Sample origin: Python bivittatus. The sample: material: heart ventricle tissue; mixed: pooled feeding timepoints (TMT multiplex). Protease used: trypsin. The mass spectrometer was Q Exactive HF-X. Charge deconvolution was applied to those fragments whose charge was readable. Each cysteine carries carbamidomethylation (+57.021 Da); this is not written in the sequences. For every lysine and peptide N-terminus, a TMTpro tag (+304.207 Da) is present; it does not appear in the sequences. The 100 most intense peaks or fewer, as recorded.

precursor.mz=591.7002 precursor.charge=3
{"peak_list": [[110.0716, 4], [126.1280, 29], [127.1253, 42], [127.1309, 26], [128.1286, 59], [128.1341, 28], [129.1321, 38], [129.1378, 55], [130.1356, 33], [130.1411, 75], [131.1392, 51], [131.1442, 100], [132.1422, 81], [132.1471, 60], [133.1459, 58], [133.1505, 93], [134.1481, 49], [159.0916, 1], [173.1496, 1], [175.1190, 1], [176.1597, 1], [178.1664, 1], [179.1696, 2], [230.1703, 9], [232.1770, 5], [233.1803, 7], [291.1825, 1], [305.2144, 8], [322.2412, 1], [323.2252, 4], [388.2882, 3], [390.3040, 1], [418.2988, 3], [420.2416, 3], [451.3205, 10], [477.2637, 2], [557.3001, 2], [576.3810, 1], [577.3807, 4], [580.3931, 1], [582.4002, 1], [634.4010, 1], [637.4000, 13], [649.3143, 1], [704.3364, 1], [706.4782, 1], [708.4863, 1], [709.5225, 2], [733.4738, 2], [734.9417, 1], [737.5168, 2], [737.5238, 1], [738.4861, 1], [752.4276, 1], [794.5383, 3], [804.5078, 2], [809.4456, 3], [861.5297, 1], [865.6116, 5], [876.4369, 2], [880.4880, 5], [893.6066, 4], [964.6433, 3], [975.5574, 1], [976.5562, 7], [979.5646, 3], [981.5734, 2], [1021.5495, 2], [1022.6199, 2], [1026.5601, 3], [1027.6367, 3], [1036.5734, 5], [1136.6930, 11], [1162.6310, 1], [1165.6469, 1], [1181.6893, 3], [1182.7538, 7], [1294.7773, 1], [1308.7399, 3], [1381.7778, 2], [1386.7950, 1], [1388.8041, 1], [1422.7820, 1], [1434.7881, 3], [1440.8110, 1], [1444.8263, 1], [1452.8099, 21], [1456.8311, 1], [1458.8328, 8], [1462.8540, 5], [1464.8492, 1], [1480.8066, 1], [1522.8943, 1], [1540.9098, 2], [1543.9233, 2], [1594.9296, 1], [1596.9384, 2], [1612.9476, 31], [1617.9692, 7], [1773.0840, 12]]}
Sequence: KGVAGDWK
P(correct): 0.99
Mods: only the fixed ones; Formula: C63[13C]21H136N14[15N]6O20; Theoretical neutral mass: 1772.0766 Da; Error: +1.2 ppm; Bonds covered: 7 of 7; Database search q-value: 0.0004; Measured neutral mass: 1772.079 Da
Explained peaks: 451.3205 = y1, 637.4000 = y2, 752.4276 = y3, 809.4456 = y4, 880.4880 = y5, 1036.5734 = y7, 737.5168 = b1, 794.5383 = b2, 893.6066 = b3, 964.6433 = b4, 1136.6930 = b6, 709.5225 = a1, 865.6116 = a3, 1773.0840 = p, 159.0916 = imm W, 305.2144 = tag ion, 126.1280 = reporter ion, 127.1253 = reporter ion, 127.1309 = reporter ion, 128.1286 = reporter ion, 128.1341 = reporter ion, 129.1321 = reporter ion, 129.1378 = reporter ion, 130.1356 = reporter ion, 130.1411 = reporter ion, 131.1392 = reporter ion, 131.1442 = reporter ion, 132.1422 = reporter ion, 132.1471 = reporter ion, 133.1459 = reporter ion, 133.1505 = reporter ion, 134.1481 = reporter ion